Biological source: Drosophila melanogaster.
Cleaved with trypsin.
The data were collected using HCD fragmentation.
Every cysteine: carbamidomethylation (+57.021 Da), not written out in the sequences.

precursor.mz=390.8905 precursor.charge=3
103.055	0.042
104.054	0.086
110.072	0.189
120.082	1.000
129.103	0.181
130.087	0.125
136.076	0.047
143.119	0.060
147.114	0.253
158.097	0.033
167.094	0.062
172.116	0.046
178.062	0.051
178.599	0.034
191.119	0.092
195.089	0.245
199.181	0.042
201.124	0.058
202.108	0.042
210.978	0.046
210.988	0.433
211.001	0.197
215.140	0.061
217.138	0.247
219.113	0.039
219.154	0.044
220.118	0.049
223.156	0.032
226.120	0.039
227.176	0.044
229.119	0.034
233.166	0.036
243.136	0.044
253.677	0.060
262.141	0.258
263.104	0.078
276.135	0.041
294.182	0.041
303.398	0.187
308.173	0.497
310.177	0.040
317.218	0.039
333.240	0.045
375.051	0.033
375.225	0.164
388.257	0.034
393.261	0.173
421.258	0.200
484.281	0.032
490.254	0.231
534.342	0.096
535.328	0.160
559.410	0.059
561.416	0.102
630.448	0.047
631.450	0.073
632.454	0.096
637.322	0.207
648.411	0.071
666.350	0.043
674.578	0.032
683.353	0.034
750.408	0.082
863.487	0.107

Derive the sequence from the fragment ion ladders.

Since the precursor at m/z 390.8905 has charge 3+, its neutral mass is 1169.650 Da.

Series: y; read from: C-terminus; start: water plus a proton (19.018):
y1 147.114: +128.096 = K
y2 262.141: +115.027 = D
y3 375.225: +113.084 = L/I
y4 490.254: +115.029 = D
y5 637.322: +147.068 = F
y6 750.408: +113.086 = L/I
y7 863.487: +113.079 = L/I
Step from the final y ion to the whole peptide (MH+): 307.17 = an unread stretch

Reading from the N-terminal end, the b series starts at a proton (1.007):
b ion 308.173: +307.166 = an unread stretch
b ion 421.258: +113.085 = L/I
b ion 534.342: +113.084 = L/I

Sequence with mass gaps: <307.166>LLFDLDK. L stands for leucine or isoleucine, which have the same mass.

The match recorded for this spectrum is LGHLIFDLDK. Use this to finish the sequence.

LGH accounts for the 307.166 gap (calc. 307.164).
The peptide's calculated mass is 1169.644 Da.

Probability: 99%
Matched peaks: imm H = 110.072, imm F = 120.082, y1-H2O+ = 129.103, y1-NH3+ = 130.087, a2+ = 143.119, y1+ = 147.114, internal-GH-CO = 167.094, internal-GH = 195.089, internal-LI-CO = 199.181, internal-DL-CO = 201.124, internal-LI = 227.176, internal-DL = 229.119, y2+ = 262.141, internal-FD = 263.104, b3+ = 308.173, y3+ = 375.225, a4+ = 393.261, b4+ = 421.258, y4+ = 490.254, b5+ = 534.342, y5+ = 637.322, y6+ = 750.408, y7+ = 863.487